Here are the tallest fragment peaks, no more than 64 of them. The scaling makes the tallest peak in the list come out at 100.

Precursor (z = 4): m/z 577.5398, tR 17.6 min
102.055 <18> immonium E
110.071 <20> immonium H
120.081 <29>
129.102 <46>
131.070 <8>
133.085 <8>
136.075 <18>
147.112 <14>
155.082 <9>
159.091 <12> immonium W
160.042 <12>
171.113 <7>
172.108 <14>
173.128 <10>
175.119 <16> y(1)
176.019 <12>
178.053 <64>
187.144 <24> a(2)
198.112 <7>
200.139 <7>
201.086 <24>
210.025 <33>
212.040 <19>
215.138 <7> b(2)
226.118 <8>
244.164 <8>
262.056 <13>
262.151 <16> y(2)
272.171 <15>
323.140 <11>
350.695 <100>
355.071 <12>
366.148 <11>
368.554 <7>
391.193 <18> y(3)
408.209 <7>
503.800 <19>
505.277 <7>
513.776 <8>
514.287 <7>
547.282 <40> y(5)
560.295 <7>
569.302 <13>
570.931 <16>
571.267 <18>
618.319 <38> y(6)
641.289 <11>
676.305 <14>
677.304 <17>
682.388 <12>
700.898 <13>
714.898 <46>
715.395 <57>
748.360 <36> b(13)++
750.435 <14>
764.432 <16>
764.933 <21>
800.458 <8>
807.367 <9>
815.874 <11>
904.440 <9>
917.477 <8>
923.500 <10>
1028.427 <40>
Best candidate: TIWQSKEIHEAGDPPAGVESR, high
Modifications: none
Molecular formula: C100H155N29O34
Theoretical neutral mass: 2306.1291 Da
Precursor error: +0.4 ppm
Backbone bonds with an ion: 7 of 20
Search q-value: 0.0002
Source protein: Testis-specific serine kinase substrate (Tsks, O54887)
Protein's organism: Mus musculus
Measured neutral mass: 2306.130 Da
Residues whose order the peaks leave open: T1-I2, W3-D13, G17-V18

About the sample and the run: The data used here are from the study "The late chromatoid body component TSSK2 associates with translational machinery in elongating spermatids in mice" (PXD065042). Biological source: Mus musculus. The study asks what the late chromatoid body does in elongating mouse spermatids, by identifying proteins that interact with its marker kinase TSSK2. TSSK2 complexes were immunoprecipitated from adult mouse testis lysate in two replicates and compared with a control mouse IgG immunoprecipitation by LC-MS/MS. Testis lysate in 1% Triton X-100; co-IP with anti-TSSK2 or mouse IgG on Protein G Dynabeads; on-bead digestion; nano-LC C18 40 min gradient; Q Exactive HF DDA top-10 HCD; Mascot/Proteome Discoverer search. Experimental condition: strain: C57BL/6; material: testis lysate; treatment: anti-TSSK2 immunoprecipitation; extract: co-immunoprecipitation on Protein G beads. Proteins were subjected to digestion with trypsin. Measured on Q Exactive HF (HCD).